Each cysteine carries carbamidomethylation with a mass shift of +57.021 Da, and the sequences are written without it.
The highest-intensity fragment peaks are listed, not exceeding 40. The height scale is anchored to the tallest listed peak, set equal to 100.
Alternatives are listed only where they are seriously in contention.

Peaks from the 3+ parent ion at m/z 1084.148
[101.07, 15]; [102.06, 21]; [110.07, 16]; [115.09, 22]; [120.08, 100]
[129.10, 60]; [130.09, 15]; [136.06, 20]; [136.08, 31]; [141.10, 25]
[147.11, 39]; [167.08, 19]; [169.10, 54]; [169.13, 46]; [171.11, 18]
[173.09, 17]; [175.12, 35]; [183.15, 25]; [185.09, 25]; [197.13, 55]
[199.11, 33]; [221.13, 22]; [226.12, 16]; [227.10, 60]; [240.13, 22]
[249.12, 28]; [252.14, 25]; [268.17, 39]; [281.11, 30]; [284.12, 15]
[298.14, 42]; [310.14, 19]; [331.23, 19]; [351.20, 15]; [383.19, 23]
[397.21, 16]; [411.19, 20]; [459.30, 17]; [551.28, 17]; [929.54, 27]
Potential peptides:
- TFYSSSAFSPSSETPEATS[+79.9663]SGMGSAAALQALK picked at isotope +2: 10%
- TFYSSSAFSPSSETPEATSS[+79.9663]GMGSAAALQALK picked at isotope +2: 10%
- TFY[+79.9663]SSSAFSPSSETPEATSSGMGSAAALQALK picked at isotope +2: 5%
- TFYSSSAFS[+79.9663]PSSETPEATSSGMGSAAALQALK picked at isotope +2: 5%
- anything else: 70%
Same sequence; the site is what is uncertain.
Measured neutral mass: 3249.422 Da (M+2 peak)
Peak identities for the leading candidate:
147.11	y1
331.23	y3
459.30	y4
929.54	y10
249.12	b2
129.10	y1-H2O
130.09	y1-NH3
221.13	a2
298.14	internal PEA
101.07	Q immonium
102.06	E immonium
120.08	F immonium
136.08	Y immonium

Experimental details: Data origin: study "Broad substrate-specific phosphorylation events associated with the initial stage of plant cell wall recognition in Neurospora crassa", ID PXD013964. Species sampled: Neurospora crassa. Proteins were proteolysed with trypsin. Recorded on Q Exactive.